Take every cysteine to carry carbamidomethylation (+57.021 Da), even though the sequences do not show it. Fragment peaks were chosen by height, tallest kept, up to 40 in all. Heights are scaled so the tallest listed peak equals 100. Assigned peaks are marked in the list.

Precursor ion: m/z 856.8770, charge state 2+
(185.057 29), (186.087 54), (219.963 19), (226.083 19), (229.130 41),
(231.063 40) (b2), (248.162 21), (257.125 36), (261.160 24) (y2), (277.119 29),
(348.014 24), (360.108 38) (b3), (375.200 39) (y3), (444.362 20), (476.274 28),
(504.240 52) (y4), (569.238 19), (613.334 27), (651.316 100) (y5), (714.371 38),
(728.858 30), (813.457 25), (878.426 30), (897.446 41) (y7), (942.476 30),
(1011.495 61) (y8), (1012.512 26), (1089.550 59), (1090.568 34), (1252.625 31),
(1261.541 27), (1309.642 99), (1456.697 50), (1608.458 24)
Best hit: DDEDNLNFVFENNK
Chance of being right: 0.99
Theoretical neutral mass: 1711.7326 Da
Share of listed intensity explained: 31%
Observed mass: 1711.739 Da

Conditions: The digesting enzyme was trypsin. The fragments were produced by HCD.